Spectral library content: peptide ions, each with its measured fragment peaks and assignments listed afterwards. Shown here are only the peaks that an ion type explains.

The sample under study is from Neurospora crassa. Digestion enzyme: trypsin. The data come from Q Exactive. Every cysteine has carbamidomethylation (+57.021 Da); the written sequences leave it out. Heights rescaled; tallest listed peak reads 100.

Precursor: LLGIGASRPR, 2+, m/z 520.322
-----
112.088: 13 = R-NH3 immonium
158.092: 12 = y1-NH3
175.120: 72 = y1
199.181: 100 = a2
227.176: 41 = b2
272.173: 24 = y2
284.198: 51 = b3
407.237: 36 = y8(2+)
463.782: 44 = y9(2+)
626.339: 40 = y6-NH3
643.366: 47 = y6
796.445: 59 = y8-NH3
813.471: 55 = y8
-----
Est. probability: 99%

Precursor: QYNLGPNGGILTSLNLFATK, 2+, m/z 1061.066
-----
101.072: 17 = a1
120.081: 59 = F immonium
129.103: 100 = y1-H2O
136.076: 34 = Y immonium
147.113: 17 = y1
228.135: 25 = internal-GGI
248.161: 25 = y2
264.134: 27 = a2
269.125: 16 = internal-GPN
274.122: 15 = b2-H2O
275.103: 35 = b2-NH3
284.198: 14 = internal-GIL
292.130: 45 = b2
319.199: 30 = y3
388.161: 31 = b3-H2O
389.146: 68 = b3-NH3
406.173: 54 = b3
466.269: 33 = y4
501.248: 16 = b4-H2O
502.229: 16 = b4-NH3
559.254: 13 = b5-NH3
693.398: 22 = y6
893.516: 18 = y8
915.512: 14 = y18(2+)
994.563: 25 = y9
1107.651: 27 = y10
-----
Est. probability: 99%

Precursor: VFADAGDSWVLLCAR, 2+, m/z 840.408
-----
120.081: 100 = F immonium
159.092: 10 = W immonium
175.120: 26 = y1
187.073: 8 = internal-AD
219.150: 80 = a2
244.094: 8 = internal-DAG
246.156: 19 = y2
247.144: 46 = b2
258.109: 7 = internal-ADA
318.181: 10 = b3
334.140: 21 = internal-FAD
389.161: 8 = y3-NH3
405.178: 7 = internal-FADA
406.187: 25 = y3
433.214: 8 = b4
519.273: 21 = y4
632.357: 32 = y5
731.426: 26 = y6
917.508: 17 = y7
1004.538: 31 = y8
1119.570: 9 = y9
1176.585: 29 = y10
1247.619: 18 = y11
1362.658: 12 = y12
1433.695: 11 = y13
-----
Est. probability: 90%

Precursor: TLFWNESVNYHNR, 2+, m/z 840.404
-----
110.072: 17 = H immonium
120.081: 71 = F immonium
136.076: 25 = Y immonium
159.092: 53 = W immonium
175.120: 23 = y1
187.145: 100 = a2
215.140: 82 = b2
244.093: 13 = internal-NE
289.163: 19 = y2
301.128: 6 = internal-WN
306.162: 18 = internal-FW-CO
334.156: 18 = internal-FW
362.208: 16 = b3
426.222: 18 = y3
589.284: 20 = y4
686.305: 9 = y5-NH3
703.328: 26 = y5
802.402: 20 = y6
889.432: 45 = y7
1018.469: 23 = y8
1115.487: 13 = y9-NH3
1132.519: 48 = y9
1301.557: 4 = y10-NH3
1318.596: 20 = y10
1465.659: 5 = y11
-----
Est. probability: 99%